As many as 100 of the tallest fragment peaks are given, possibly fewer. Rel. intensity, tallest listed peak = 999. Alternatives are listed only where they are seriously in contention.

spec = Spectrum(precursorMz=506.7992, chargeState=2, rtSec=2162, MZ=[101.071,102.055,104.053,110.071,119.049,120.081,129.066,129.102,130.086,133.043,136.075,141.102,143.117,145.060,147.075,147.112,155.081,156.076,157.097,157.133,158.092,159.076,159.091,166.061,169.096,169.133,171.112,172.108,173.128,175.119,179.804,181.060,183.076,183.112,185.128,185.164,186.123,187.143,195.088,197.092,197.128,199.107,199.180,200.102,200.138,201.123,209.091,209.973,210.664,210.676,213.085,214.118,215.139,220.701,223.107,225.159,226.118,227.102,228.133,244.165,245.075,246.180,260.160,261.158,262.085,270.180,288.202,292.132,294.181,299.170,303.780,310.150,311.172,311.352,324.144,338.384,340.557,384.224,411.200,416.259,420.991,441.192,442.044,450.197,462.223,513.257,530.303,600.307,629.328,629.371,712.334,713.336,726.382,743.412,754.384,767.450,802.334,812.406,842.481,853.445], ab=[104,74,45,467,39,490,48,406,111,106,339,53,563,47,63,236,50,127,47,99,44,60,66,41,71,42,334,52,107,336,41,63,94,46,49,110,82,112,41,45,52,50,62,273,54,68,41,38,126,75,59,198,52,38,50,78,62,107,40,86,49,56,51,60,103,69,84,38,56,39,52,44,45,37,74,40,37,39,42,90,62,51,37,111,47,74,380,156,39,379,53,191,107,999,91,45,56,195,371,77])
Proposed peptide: GLVNVNQLR
Match confidence: confident, 99%
Molecular formula: C43H77N15O13
Residues the ladder does not order: G1-L2
Identified fragments: [(175.119, "y1"), (288.202, "y2"), (416.259, "y3"), (530.303, "y4"), (629.371, "y5"), (743.412, "y6"), (842.481, "y7"), (171.112, "b2"), (270.180, "b3"), (384.224, "b4"), (158.092, "y1-NH3"), (726.382, "y6-NH3"), (143.117, "a2"), (101.071, "Q immonium")]

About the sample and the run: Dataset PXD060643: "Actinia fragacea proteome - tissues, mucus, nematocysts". The sample was sourced from Actinia fragacea. The digestion used trypsin. The mass spectrometer used was Q Exactive HF, with HCD as the fragmentation method.